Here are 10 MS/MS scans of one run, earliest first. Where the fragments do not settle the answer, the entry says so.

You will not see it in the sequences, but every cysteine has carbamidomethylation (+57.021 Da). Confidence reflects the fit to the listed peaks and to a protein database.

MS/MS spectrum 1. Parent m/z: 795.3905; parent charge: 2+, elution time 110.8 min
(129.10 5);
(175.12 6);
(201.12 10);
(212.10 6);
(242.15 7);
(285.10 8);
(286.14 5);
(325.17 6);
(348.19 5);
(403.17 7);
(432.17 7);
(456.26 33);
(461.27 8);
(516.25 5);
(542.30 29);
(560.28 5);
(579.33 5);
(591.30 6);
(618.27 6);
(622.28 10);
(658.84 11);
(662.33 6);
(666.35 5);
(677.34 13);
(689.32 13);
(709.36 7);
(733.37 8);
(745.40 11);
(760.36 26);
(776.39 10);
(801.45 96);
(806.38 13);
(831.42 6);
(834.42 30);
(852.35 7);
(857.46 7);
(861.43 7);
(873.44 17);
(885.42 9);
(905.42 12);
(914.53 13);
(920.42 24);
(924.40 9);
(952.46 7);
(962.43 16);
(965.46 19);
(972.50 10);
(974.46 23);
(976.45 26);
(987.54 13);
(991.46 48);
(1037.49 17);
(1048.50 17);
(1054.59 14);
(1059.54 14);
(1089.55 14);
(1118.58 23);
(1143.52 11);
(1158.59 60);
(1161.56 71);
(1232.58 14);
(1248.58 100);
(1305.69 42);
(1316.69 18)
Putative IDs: no confident match

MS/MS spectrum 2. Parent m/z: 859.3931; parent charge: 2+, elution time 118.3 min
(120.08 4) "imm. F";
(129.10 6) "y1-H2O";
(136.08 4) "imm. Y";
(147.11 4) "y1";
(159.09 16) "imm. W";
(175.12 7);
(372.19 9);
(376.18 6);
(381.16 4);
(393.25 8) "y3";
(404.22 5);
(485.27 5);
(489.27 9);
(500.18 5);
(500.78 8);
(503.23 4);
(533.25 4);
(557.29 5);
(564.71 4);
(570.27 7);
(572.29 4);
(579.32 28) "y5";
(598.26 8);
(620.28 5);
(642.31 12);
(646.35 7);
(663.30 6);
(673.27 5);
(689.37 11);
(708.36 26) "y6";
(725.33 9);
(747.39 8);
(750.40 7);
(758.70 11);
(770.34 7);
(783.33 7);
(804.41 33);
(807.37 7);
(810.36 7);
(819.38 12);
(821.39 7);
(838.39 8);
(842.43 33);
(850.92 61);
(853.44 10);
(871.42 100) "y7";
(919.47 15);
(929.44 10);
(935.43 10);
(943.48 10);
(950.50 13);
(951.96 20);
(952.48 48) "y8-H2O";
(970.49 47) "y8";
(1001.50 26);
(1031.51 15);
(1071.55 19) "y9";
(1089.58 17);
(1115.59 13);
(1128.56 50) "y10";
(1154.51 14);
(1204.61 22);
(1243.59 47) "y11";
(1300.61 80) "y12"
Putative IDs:
#1 ETWGDGTVYEGEFVK with an M+1 precursor [confident]

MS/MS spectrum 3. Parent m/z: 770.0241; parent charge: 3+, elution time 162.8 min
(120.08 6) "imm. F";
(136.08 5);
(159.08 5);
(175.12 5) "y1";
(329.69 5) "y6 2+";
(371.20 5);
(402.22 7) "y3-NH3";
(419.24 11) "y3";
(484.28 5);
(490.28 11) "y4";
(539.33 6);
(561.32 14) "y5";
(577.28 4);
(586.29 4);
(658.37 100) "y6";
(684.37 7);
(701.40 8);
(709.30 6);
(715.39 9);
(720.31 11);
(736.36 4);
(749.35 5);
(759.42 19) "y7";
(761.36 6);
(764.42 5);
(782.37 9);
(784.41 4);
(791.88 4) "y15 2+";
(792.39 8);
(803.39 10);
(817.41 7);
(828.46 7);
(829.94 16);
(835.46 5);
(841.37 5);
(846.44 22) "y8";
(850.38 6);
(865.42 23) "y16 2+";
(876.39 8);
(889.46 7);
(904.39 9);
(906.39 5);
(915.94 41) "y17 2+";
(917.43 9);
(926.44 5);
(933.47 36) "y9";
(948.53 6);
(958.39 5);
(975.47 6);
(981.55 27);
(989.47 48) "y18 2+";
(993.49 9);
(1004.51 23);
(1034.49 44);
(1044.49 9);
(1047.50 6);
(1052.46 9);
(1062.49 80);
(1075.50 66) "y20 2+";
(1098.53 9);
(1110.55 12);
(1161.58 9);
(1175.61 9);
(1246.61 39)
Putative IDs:
#1 SAGDFTFSVQPDTSSTPAAPFR, carrying a sodium ion in place of a proton (+21.982 Da) at an undetermined site [probable]

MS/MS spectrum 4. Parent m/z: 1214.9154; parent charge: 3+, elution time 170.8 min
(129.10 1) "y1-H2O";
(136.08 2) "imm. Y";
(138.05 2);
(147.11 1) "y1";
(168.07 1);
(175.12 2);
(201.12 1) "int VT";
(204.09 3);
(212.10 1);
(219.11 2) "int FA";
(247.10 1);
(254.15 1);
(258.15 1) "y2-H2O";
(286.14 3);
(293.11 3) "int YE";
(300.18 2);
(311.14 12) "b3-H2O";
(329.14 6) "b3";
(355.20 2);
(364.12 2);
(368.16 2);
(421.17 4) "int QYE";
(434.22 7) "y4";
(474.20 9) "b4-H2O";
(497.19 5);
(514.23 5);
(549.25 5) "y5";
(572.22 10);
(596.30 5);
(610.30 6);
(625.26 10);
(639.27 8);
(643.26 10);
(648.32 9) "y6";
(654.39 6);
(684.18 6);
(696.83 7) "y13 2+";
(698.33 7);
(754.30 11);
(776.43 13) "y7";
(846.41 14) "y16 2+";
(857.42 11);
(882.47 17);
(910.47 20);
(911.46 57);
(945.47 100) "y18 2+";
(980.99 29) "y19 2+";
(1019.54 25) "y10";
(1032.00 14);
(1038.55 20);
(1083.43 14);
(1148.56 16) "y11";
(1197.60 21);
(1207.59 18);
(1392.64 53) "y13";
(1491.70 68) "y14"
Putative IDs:
#1 EAQYEQQDGNVFAVTAPTSIVDEESGVKVDGTEK with an M+2 precursor [probable]

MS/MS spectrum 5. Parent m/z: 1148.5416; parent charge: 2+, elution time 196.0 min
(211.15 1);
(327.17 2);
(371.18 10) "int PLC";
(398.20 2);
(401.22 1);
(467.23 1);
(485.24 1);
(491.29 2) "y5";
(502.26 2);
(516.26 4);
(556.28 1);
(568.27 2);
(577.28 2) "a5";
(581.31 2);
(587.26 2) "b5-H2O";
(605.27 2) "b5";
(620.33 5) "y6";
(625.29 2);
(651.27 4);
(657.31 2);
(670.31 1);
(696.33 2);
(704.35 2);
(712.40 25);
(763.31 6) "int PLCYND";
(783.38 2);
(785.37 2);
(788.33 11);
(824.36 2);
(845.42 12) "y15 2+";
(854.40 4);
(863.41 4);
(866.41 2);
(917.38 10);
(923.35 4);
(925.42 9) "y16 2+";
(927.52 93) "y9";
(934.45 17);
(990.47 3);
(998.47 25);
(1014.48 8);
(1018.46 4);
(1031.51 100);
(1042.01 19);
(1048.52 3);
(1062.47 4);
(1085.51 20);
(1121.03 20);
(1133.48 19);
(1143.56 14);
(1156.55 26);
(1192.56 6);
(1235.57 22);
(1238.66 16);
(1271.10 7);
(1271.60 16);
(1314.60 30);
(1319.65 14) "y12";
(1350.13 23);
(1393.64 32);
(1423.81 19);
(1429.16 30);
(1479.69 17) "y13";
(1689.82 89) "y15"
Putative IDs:
#1 SFPLCPLCYNDPPLEGSVTK with an M+2 precursor [probable]

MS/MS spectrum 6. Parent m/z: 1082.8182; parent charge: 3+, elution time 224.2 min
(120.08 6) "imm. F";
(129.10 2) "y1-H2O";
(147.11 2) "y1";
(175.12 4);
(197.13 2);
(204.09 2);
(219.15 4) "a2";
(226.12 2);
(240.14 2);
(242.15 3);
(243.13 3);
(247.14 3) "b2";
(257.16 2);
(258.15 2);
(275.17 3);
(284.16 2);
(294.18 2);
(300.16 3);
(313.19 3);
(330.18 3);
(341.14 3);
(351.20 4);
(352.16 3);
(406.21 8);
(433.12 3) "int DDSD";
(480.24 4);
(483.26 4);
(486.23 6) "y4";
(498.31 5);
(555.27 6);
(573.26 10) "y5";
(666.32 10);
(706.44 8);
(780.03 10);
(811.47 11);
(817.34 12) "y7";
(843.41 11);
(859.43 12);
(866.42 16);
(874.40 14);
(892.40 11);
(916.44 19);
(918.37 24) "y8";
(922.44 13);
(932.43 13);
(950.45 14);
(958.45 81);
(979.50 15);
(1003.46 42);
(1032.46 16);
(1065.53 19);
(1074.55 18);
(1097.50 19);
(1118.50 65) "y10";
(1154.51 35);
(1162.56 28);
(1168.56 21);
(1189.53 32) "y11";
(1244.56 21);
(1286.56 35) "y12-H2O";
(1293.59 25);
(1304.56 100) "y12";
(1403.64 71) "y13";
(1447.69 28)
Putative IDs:
#1 VFDDSDGSCSAQASLTSLVDASLTEDSSHDK with an M+2 precursor [probable]

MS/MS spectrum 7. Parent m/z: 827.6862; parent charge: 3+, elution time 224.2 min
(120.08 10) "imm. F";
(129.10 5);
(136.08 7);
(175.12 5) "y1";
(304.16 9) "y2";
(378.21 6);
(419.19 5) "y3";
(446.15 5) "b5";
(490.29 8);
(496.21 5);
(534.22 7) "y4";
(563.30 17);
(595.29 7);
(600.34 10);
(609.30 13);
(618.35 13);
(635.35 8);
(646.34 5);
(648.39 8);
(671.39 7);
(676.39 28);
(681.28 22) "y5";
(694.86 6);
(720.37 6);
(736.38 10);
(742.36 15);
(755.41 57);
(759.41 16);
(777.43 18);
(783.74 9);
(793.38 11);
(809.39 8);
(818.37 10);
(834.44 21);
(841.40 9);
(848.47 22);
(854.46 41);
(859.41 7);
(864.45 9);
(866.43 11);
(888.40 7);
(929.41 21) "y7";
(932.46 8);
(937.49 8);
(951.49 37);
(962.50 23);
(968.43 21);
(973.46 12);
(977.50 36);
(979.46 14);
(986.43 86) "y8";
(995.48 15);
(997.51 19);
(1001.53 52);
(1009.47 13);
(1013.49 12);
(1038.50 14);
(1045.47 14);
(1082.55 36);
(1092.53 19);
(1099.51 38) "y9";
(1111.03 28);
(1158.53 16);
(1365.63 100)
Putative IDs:
#1 SGDADLCFEQEQLGTFFDDER with an M+2 precursor [probable]

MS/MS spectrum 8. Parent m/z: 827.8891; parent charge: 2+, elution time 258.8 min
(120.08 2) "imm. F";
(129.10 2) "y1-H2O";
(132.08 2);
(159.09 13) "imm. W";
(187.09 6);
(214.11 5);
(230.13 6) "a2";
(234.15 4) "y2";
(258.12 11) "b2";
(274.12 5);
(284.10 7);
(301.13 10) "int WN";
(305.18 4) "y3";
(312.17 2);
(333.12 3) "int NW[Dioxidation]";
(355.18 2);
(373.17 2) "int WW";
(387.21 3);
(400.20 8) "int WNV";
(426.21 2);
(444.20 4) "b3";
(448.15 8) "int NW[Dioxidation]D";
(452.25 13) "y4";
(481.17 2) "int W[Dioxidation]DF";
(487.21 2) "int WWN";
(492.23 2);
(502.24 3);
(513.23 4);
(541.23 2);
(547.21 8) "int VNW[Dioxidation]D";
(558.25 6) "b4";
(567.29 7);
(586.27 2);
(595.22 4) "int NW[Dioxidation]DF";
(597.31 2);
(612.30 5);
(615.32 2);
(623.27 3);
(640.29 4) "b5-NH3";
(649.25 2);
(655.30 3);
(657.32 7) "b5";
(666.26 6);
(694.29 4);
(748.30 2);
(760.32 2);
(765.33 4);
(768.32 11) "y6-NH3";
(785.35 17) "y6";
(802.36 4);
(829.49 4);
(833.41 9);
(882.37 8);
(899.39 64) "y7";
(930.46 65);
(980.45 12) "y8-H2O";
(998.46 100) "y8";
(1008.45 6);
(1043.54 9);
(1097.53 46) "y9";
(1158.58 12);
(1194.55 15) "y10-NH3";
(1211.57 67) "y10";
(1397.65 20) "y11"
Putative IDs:
#1 AWWNVVNW[Dioxidation]DFASK [probable]

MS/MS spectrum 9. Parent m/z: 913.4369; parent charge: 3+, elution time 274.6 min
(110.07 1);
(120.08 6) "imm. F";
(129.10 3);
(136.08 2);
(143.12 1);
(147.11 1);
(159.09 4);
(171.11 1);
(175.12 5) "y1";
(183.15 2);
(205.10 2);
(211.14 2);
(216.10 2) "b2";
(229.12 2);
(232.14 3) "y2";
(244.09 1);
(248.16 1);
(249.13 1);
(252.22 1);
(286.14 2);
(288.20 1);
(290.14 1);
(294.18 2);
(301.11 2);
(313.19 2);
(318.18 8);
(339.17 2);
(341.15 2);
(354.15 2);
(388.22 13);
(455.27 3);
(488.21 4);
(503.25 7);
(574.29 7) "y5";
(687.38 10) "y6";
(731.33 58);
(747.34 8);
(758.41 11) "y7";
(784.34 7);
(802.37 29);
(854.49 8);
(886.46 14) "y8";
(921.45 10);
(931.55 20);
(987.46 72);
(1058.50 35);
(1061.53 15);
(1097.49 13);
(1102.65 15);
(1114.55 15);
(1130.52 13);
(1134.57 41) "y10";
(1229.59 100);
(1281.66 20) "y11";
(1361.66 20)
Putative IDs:
#1 NTFSDTM[Oxidation]ETTIGAAFFTQALQVDGR with an M+1 precursor [probable]

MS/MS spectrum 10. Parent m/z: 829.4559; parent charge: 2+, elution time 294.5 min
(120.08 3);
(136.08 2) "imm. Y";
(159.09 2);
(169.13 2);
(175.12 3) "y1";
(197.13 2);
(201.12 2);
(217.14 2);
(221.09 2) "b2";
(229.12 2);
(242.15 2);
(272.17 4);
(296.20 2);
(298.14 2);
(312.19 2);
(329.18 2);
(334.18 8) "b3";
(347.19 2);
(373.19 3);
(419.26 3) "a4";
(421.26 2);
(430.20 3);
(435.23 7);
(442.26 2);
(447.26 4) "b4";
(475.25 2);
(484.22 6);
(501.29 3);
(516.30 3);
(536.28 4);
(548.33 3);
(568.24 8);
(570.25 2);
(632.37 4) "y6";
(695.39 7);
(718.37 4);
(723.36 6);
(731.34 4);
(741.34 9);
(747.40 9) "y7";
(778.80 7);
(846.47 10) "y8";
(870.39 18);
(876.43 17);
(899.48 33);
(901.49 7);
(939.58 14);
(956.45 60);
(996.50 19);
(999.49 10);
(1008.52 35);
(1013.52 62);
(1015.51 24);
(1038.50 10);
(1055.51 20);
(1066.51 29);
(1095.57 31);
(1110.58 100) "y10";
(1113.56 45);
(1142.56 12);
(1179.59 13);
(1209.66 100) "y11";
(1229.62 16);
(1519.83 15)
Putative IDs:
#1 YGLIVTYVDLLSGSR with an M+2 precursor [confident]

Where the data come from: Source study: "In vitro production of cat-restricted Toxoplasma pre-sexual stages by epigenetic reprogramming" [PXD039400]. Species listed for the study: Homo sapiens and Toxoplasma gondii RH. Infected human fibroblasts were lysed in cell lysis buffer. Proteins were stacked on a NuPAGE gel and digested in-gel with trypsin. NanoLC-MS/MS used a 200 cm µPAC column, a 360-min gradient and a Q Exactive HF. Sample conditions: strain: RH AP2XII-1 mAID / AP2XI-2 mAID; material: infected human foreskin fibroblast cells; genotype: AP2XII-1 and AP2XI-2 conditional double knockdown (auxin-inducible degron); treatment: indole-3-acetic acid (AP2 depletion); time: 48 h; medium: DMEM with 10% fetal bovine serum. Enzymatic digestion was performed using trypsin. The peptides were measured on Q Exactive HF.